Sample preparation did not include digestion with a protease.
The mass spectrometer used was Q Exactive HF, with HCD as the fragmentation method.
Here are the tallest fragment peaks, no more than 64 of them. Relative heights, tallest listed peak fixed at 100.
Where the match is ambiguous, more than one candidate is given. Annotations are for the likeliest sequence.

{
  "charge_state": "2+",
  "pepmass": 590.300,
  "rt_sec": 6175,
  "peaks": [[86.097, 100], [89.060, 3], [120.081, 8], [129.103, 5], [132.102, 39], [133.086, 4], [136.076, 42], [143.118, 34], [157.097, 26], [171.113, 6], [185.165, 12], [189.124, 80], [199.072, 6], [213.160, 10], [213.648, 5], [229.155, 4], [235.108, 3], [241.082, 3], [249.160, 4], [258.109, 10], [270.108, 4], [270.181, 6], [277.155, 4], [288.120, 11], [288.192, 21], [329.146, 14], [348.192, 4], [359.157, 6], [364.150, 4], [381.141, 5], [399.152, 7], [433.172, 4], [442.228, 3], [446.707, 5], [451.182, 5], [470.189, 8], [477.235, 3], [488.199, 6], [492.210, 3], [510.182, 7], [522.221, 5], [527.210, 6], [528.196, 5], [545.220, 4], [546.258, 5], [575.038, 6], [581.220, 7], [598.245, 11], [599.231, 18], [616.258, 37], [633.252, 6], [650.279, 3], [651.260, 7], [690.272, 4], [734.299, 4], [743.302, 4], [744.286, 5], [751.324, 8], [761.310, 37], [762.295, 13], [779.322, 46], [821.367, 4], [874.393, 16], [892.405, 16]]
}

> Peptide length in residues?
Peptide length = 11 residues.

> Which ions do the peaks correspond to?
132.10 is y1, 189.12 is y2, 288.19 is y3, 258.11 is b2, 329.15 is b3, 545.22 is b5, 616.26 is b6, 779.32 is b7, 892.41 is b8, 171.11 is y2-H2O, 270.18 is y3-H2O, 241.08 is b2-NH3, 399.15 is b4-NH3, 527.21 is b5-H2O, 528.20 is b5-NH3, 598.25 is b6-H2O, 599.23 is b6-NH3, 761.31 is b7-H2O, 762.30 is b7-NH3, 874.39 is b8-H2O, 751.32 is a7, 129.10 is internal VG-CO, 157.10 is internal VG, 185.17 is internal LV-CO, 213.16 is internal LV, 235.11 is internal AY, 249.16 is internal YL-CO, 270.11 is internal EAS-H2O, 277.16 is internal YL, 288.12 is internal EAS, 348.19 is internal AYL, 359.16 is internal ASEA, 364.15 is internal EAY, 451.18 is internal SEAY, 477.24 is internal EAYL, 86.10 is immonium L/I, 136.08 is immonium Y

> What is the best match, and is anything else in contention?
QEASEAYLVGL
ID confidence: 99%

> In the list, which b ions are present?
b2, b3, b5, b6, b7 and b8.

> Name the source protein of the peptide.
Histone H3.3 (H3-3A, P84243), residues 94 to 104 (shared; other genes: 2).

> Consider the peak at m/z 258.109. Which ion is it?
The signal at m/z 258.109 corresponds to b2, namely the first 2 residues (QE), charge 1+.